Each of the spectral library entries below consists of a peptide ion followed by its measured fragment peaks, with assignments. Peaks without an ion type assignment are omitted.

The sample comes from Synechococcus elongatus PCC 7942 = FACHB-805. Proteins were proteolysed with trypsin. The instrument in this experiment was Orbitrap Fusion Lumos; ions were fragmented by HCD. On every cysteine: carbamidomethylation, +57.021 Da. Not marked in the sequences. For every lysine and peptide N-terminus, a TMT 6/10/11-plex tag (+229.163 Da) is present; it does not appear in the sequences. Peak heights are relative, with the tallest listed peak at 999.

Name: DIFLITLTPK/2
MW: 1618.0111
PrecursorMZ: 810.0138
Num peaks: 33
215.139 31 IT internal
227.175 19 LI internal
230.171 395 tag ion
261.160 44 IF internal
345.198 479 b1
374.244 31 IFL internal
376.276 126 y1
430.287 178 a2
458.282 330 b2
473.329 999 y2
475.291 17 FLIT internal
556.367 23 y3-H2O
574.377 242 y3
577.356 83 a3
605.350 459 b3
687.461 133 y4
690.440 87 a4
718.435 504 b4
770.497 18 y5-H2O
788.509 290 y5
801.009 58 prec-H2O++
803.525 36 a5
831.519 294 b5
901.594 158 y6
914.556 94 b6-H2O
932.566 203 b6
1014.678 78 y7
1027.640 72 b7-H2O
1045.653 83 b7
1128.689 31 b8-H2O
1146.699 121 b8
1161.747 62 y8
1274.828 21 y9
Certainty: 0.99